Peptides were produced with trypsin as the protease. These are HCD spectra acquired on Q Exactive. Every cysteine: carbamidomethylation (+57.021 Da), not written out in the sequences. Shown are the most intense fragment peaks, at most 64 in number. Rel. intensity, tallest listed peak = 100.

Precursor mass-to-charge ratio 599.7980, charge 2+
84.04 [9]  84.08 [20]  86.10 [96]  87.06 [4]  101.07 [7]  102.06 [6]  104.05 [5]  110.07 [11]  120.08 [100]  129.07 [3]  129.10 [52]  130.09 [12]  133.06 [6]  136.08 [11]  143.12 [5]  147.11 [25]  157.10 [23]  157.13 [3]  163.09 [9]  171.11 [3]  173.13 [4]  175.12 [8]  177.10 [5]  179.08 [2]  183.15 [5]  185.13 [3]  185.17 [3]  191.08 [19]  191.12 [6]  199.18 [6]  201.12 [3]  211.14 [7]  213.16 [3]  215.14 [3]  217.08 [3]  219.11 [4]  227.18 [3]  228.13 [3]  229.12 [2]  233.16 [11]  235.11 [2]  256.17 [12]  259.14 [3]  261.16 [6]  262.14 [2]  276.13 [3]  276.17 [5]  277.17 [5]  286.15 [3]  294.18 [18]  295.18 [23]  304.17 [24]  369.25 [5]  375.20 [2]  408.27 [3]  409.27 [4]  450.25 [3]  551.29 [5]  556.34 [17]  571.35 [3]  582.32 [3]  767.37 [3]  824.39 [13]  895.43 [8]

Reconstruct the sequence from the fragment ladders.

Neutral precursor mass: 1197.581 Da, from m/z 599.7980 at charge 2+.

y series read C-terminus first; origin at water plus a proton (19.018):
y1 175.12: +156.10 = R
y3 450.25: +275.13 = a mass that would fit F + Q, or K + M(+15.99)
y4 551.29: +101.04 = T
y6 767.37: +216.08 = a mass that would fit D + T, or E + S
y7 824.39: +57.02 = G
y8 895.43: +71.04 = A
MH+ - last y ion: 303.16 = a mass that would fit F + R

In the b series, reading runs from the N-terminus and begins at a proton (1.007):
b? 157.10: +156.09 = a mass that would fit R, or G + V
b? 304.17: +147.07 = F
b? 375.20: +71.03 = A

These singly charged ions give only part of the sequence: [156.09 Da]FAG[216.08 Da]T[275.13 Da]R.

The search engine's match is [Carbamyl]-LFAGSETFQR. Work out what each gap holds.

156.09 = [Carbamyl]-L (calculated 156.090)
216.08 = SE (calculated 216.075)
275.13 = FQ (calculated 275.127)
Its calculated mass is 1197.578 Da, and the precursor gives 1197.581.

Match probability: 90%
Fragment annotation:
84.04	imm. E-H2O
86.10	imm. L/I
101.07	imm. Q
102.06	imm. E
120.08	imm. F
129.07	internal AG
129.10	a1
157.10	b1
175.12	y1
191.12	internal FA-CO
217.08	internal SE
219.11	internal FA
276.13	internal FQ
276.17	a2
286.15	b2-H2O
304.17	b2
375.20	b3
450.25	y3
551.29	y4
767.37	y6
824.39	y7
895.43	y8